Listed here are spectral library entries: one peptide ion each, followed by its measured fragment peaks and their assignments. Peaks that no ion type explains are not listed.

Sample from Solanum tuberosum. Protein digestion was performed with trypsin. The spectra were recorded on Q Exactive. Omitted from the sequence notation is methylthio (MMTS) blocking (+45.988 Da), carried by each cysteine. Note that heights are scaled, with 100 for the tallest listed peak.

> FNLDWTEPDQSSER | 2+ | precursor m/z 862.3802
1349.556 → 16 "y11", 1234.532 → 24 "y10", 1048.454 → 52 "y9", 947.405 → 30 "y8", 818.361 → 100 "y7", 606.284 → 34 "y5", 490.230 → 16 "b4", 262.119 → 87 "b2", 175.116 → 32 "y1", 120.082 → 83 "immonium F"
P(correct): 0.99

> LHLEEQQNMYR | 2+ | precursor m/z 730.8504
1210.552 → 65 "y9", 1097.467 → 41 "y8", 968.425 → 18 "y7", 839.380 → 11 "y6", 674.309 → 9 "y10^2+", 364.235 → 23 "b3", 251.151 → 100 "b2", 223.156 → 33 "a2", 175.118 → 20 "y1", 110.072 → 43 "immonium H"
P(correct): 0.99

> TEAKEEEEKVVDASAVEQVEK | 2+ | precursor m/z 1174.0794
1401.757 → 21 "y13", 1387.660 → 25 "b12", 1273.666 → 18 "y12", 1165.073 → 25 "prec-H2O^2+", 1155.557 → 26 "b10-H2O", 1075.521 → 54 "y10", 1074.495 → 20 "b9", 1059.032 → 27 "y19^2+", 986.973 → 16 "b18^2+", 960.499 → 57 "y9",
946.398 → 24 "b8", 889.463 → 24 "y8", 817.356 → 23 "b7", 802.425 → 18 "y7", 731.390 → 20 "y6", 688.314 → 28 "b6", 632.324 → 48 "y5", 614.312 → 13 "y5-H2O", 559.273 → 37 "b5", 541.264 → 23 "b5-H2O",
503.282 → 36 "y4", 375.225 → 34 "y3", 302.135 → 21 "b3", 276.156 → 25 "y2", 231.098 → 39 "b2", 203.103 → 16 "a2", 200.138 → 55 "internal AK", 147.111 → 26 "y1", 129.102 → 100 "y1-H2O"
P(correct): 0.99

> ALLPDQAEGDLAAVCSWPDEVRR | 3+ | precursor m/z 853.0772
1130.510 → 63 "y20^2+", 1081.983 → 25 "y19^2+", 1024.471 → 24 "y18^2+", 1015.959 → 20 "y18-NH3^2+", 960.439 → 32 "y17^2+", 924.923 → 27 "y16^2+", 860.397 → 34 "y15^2+", 774.377 → 35 "y13^2+", 717.834 → 10 "y12^2+", 559.332 → 17 "y4",
280.167 → 9 "y4^2+", 185.127 → 100 "b2", 175.119 → 21 "y1"
P(correct): 0.99